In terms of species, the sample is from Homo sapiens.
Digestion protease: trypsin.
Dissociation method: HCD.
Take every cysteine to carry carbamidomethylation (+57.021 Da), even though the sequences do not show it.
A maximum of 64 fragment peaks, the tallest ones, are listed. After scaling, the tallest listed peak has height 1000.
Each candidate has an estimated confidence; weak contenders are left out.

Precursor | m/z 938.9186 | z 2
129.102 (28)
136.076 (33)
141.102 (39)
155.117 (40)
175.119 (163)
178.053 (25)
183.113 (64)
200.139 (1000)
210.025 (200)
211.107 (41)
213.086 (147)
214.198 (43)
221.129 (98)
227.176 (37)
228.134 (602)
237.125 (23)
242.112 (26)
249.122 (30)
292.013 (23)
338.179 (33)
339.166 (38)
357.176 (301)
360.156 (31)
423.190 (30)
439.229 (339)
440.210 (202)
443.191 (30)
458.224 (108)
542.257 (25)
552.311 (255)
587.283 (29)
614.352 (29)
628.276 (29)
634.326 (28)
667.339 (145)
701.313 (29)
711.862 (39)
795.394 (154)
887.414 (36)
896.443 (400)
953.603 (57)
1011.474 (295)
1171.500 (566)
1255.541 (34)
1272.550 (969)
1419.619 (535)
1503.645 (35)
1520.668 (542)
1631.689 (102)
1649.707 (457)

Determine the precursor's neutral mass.
1875.823 Da, calculated as (m/z − 1.00728) × 2.

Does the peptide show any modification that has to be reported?
Yes, the peptide is modified: deamidation on N11.

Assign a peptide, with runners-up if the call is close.
NIETFTCDTQN(+0.98)ITYR, probability 99%

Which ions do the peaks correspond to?
| m/z | ion |
|---|---|
| 136.076 | imm(Y) |
| 175.119 | y1 |
| 200.139 | a2 |
| 211.107 | b2-NH3 |
| 221.129 | internal-TF-CO |
| 228.134 | b2 |
| 249.122 | internal-TF |
| 338.179 | y2 |
| 339.166 | b3-H2O |
| 357.176 | b3 |
| 439.229 | y3 |
| 440.210 | b4-H2O |
| 458.224 | b4 |
| 552.311 | y4 |
| 587.283 | b5-H2O |
| 667.339 | y5 |
| 701.313 | y11-H2O²⁺ |
| 795.394 | y6 |
| 896.443 | y7 |
| 1011.474 | y8 |
| 1171.500 | y9 |
| 1272.550 | y10 |
| 1419.619 | y11 |
| 1503.645 | y12-NH3 |
| 1520.668 | y12 |
| 1631.689 | y13-H2O |
| 1649.707 | y13 |

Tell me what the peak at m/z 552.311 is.
m/z 552.311 is y4: the last 4 residues (ITYR), charge 1+.